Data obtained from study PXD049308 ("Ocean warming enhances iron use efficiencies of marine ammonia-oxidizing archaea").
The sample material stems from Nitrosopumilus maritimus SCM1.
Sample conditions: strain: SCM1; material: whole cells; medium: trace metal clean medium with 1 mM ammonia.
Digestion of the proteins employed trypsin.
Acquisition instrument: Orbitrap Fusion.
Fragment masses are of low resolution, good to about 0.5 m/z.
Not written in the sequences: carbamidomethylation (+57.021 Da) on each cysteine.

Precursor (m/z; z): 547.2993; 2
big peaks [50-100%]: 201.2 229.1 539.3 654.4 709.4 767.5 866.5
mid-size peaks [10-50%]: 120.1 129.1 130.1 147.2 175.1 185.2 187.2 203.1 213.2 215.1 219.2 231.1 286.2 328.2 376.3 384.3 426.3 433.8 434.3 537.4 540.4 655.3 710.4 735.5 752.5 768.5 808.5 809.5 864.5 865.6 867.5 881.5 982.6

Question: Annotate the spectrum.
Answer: 147.2 y1 +K | 376.3 y3 +TQ | 539.3 y4 +Y | 709.4 y6 +GI | 808.5 y7 +V | 286.2 b3 +GDI | 129.1 y1-18 | 537.4 b6-18 | 540.4 y4 M+1 | 710.4 y6 M+1 | 809.5 y7 M+1

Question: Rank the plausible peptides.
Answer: GDIVGIYTQK
P(correct): 0.99

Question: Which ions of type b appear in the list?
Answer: b3.

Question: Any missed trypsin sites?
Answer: Zero.

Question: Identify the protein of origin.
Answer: Probable tRNA pseudouridine synthase B (truB, A9A5A3), residues 274 to 283.